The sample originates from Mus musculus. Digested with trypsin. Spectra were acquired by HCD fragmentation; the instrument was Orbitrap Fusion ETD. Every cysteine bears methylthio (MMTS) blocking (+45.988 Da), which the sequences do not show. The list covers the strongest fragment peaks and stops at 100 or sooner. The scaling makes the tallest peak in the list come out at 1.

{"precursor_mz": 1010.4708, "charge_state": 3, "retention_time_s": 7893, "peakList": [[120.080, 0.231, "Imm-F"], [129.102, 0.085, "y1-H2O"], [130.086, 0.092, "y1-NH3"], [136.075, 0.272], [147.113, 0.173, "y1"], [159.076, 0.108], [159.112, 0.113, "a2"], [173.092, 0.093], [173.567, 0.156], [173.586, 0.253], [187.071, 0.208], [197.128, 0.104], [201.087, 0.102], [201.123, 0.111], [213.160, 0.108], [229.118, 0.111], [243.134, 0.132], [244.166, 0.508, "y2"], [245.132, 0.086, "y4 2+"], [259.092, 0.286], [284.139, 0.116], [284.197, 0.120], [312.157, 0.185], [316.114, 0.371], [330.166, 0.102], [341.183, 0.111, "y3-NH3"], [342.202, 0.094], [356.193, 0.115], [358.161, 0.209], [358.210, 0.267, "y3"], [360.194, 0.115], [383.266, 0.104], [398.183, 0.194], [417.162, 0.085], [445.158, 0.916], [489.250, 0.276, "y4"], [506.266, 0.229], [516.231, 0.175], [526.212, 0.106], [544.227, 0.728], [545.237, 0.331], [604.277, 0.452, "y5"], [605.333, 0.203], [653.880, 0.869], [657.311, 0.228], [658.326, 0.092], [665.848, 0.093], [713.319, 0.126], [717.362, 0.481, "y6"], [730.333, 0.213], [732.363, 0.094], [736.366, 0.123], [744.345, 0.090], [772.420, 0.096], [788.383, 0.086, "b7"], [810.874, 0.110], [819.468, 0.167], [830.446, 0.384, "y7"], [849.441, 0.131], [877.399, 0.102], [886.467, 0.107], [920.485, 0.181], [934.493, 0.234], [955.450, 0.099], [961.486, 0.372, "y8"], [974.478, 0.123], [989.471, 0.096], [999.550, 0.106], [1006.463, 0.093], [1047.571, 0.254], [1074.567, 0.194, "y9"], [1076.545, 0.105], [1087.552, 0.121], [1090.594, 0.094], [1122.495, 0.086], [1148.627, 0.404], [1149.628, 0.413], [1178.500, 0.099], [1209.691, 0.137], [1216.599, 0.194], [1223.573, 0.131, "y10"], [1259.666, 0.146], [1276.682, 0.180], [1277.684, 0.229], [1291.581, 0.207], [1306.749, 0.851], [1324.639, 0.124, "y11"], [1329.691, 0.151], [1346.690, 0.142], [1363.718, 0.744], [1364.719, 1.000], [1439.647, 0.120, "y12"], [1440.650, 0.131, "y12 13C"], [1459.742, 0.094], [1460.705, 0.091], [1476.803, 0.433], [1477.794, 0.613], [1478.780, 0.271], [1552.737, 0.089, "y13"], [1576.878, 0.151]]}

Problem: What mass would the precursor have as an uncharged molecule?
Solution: 3028.391 Da, from (m/z − 1.00728) × 3.

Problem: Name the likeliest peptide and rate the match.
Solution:
* SVPWNFGQFEDGILDTCLMLLDMNPK 99%
Probably co-isolated: DAEEVISQTIDTIVDMIK [z=2] - b2 187.071, b3 316.114, b4 445.158, y4 506.266, b5 544.227, y5 605.333, b6 657.311, b7 744.345, y7 819.468, y8 934.493, y10 1148.627, y11 1276.682, y12 1363.718, y13 1476.803